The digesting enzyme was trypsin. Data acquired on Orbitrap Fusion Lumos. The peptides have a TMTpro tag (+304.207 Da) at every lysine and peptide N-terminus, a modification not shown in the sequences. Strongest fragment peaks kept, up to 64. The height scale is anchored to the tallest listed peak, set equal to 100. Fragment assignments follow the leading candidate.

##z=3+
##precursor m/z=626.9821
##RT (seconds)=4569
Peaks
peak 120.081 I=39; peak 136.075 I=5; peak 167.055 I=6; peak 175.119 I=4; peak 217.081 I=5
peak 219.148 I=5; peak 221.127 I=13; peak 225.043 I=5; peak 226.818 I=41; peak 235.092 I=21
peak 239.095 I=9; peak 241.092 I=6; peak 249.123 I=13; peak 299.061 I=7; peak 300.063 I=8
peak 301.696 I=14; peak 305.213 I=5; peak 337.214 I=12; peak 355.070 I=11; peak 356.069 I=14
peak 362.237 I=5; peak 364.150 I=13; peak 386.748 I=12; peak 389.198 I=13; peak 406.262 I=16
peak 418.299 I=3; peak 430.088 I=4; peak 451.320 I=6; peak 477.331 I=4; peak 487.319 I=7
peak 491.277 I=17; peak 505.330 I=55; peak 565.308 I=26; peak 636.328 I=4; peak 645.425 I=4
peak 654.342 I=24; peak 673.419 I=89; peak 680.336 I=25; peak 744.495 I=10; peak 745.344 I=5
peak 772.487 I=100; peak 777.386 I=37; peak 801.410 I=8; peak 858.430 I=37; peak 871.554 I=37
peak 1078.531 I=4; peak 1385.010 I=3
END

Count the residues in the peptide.
Peptide length = 14 residues.

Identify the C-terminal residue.
R (arginine).

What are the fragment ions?
175.119 y1, 565.308 y5, 680.336 y6, 777.386 y7, 389.198 y7 2+, 1078.531 y10, 362.237 b1, 491.277 b2, 654.342 b3, 801.410 b4, 858.430 b5, 636.328 b3-H2O, 120.081 Imm-F, 136.075 Imm-Y, 305.213 tag ion

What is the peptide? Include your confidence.
- GEYFGPFPN[+0.9840]GYAVR | 99%